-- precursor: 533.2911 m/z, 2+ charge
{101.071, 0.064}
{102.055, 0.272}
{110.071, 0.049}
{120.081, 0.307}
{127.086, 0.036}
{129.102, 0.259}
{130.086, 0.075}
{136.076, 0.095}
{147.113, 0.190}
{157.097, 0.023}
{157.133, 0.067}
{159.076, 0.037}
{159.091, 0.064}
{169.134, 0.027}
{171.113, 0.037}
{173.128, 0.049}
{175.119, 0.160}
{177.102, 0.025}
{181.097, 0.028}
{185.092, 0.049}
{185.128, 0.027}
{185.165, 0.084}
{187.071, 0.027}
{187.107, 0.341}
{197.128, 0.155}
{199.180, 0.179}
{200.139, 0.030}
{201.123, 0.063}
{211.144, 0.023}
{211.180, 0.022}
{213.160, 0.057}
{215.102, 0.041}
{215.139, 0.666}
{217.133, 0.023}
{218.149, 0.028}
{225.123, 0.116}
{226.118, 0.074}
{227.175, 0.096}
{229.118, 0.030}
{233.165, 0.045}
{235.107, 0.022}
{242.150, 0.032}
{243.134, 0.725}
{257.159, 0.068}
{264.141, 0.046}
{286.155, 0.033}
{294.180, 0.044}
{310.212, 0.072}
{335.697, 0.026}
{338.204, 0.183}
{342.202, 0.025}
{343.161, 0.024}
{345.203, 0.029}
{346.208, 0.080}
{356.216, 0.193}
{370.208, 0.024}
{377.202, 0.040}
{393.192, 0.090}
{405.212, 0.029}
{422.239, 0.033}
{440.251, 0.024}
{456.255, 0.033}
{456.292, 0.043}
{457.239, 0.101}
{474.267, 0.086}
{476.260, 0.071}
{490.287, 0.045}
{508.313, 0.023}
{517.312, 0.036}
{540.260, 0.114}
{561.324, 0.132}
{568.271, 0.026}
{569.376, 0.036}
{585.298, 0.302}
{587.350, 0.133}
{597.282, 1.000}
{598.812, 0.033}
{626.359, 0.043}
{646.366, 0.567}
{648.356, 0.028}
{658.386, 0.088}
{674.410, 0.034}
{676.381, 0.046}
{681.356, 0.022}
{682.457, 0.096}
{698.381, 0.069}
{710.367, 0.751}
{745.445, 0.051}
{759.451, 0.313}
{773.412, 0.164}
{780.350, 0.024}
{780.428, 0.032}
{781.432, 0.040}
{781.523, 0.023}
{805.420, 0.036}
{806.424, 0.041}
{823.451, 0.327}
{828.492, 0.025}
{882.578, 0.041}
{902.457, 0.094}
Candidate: ELILGFAM(ox)R, 99%
PTMs: oxidation on M8
Elemental formula: C48H80N12O13S
Monoisotopic mass: 1064.5689 Da
Share of listed intensity explained: 56%
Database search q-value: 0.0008
Stretches of unproven order: E1-L2, A7-M8
Fragment assignments: 102.055 (a1), 120.081 (immonium F), 171.113 (int LG), 175.119 (y1), 199.180 (int LI-CO), 215.139 (a2), 225.123 (b2-H2O), 227.175 (int LI), 243.134 (b2), 338.204 (b3-H2O), 356.216 (b3), 393.192 (y3), 476.260 (y4-CH4SO), 508.313 (b5-H2O), 540.260 (y4), 597.282 (y5), 646.366 (y6-CH4SO), 710.367 (y6), 759.451 (y7-CH4SO), 806.424 (y7-NH3), 823.451 (y7)

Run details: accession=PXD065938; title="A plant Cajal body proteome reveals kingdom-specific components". Sample source (organism): Nicotiana benthamiana. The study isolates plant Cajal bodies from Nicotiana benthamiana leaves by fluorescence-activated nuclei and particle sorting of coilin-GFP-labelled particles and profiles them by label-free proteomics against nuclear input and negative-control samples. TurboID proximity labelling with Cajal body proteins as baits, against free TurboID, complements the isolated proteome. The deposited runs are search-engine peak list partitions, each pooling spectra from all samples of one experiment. Recorded for this sample: material: leaf nuclear fractions and isolated Cajal bodies; extract: fluorescence-activated sorted nuclei and particles, crosslink reversed; method: label-free, Orbitrap Exploris 480, top20 HCD; pooled peak list. Proteolysis was carried out with trypsin. Processing: isotope clusters collapsed and converted to charge 1; other peaks left as measured.